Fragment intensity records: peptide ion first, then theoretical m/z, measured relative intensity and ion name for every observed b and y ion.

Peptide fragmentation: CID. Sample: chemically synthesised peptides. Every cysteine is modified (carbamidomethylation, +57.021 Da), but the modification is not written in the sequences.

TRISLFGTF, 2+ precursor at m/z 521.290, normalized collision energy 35
1. 166.086 ... 371 = y1
2. 258.156 ... 158 = b2
3. 267.134 ... 142 = y2
4. 324.155 ... 282 = y3
5. 359.716 ... 9 = b6^2
6. 371.240 ... 81 = b3
7. 388.227 ... 10 = b7^2
8. 438.751 ... 623 = b8^2
9. 458.272 ... 96 = b4
10. 470.766 ... 7 = y8^2
11. 471.224 ... 376 = y4
12. 571.356 ... 539 = b5
13. 584.308 ... 79 = y5
14. 671.340 ... 55 = y6
15. 718.425 ... 762 = b6
16. 775.446 ... 228 = b7
17. 784.424 ... 247 = y7
18. 876.494 ... 999 = b8

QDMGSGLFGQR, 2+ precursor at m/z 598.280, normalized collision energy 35
1. 175.119 ... 31 = y1
2. 244.093 ... 111 = b2
3. 303.178 ... 68 = y2
4. 339.190 ... 17 = y6^2
5. 360.199 ... 847 = y3
6. 375.133 ... 133 = b3
7. 382.706 ... 12 = y7^2
8. 411.217 ... 54 = y8^2
9. 432.155 ... 41 = b4
10. 476.737 ... 162 = y9^2
11. 507.267 ... 999 = y4
12. 519.187 ... 108 = b5
13. 534.251 ... 47 = y10^2
14. 576.208 ... 205 = b6
15. 620.352 ... 182 = y5
16. 677.373 ... 552 = y6
17. 689.292 ... 88 = b7
18. 764.405 ... 200 = y7
19. 821.426 ... 529 = y8
20. 836.361 ... 88 = b8
21. 893.382 ... 12 = b9
22. 952.467 ... 329 = y9
23. 1021.441 ... 56 = b10
24. 1067.494 ... 37 = y10

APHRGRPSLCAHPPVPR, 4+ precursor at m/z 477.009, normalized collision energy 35
1. 169.097 ... 18 = b2
2. 175.119 ... 24 = y1
3. 186.124 ... 7 = y3^2
4. 234.650 ... 36 = y4^2
5. 234.806 ... 36 = y6^3
6. 258.149 ... 12 = b7^3
7. 258.485 ... 12 = y7^3
8. 260.143 ... 10 = b5^2
9. 272.172 ... 49 = y2
10. 283.176 ... 554 = y5^2
11. 287.160 ... 10 = b8^3
12. 306.156 ... 12 = b3
13. 311.829 ... 13 = y8^3
14. 338.194 ... 49 = b6^2
15. 371.240 ... 40 = y3
16. 378.198 ... 11 = b10^3
17. 378.534 ... 11 = y10^3
18. 386.720 ... 15 = b7^2
19. 387.224 ... 5 = y7^2
20. 430.236 ... 42 = b8^2
21. 447.563 ... 132 = b12^3
22. 462.257 ... 208 = b4
23. 468.293 ... 935 = y4
24. 479.914 ... 1 = b13^3
25. 481.926 ... 9 = y13^3
26. 512.265 ... 24 = b14^3
27. 519.279 ... 11 = b5
28. 523.782 ... 27 = y9^2
29. 545.288 ... 68 = b15^3
30. 565.346 ... 238 = y5
31. 567.298 ... 81 = y10^2
32. 577.639 ... 44 = b16^3
33. 579.646 ... 52 = y15^3
34. 602.312 ... 228 = b11^2
35. 615.824 ... 63 = y11^2
36. 670.841 ... 999 = b12^2
37. 675.380 ... 38 = b6
38. 702.405 ... 14 = y6
39. 719.368 ... 6 = b13^2
40. 722.385 ... 9 = y13^2
41. 772.432 ... 10 = b7
42. 773.442 ... 5 = y7
43. 800.436 ... 1 = y14^2
44. 859.465 ... 1 = b8
45. 972.549 ... 1 = b9
46. 1132.579 ... 1 = b10
47. 1133.588 ... 1 = y10
48. 1203.616 ... 1 = b11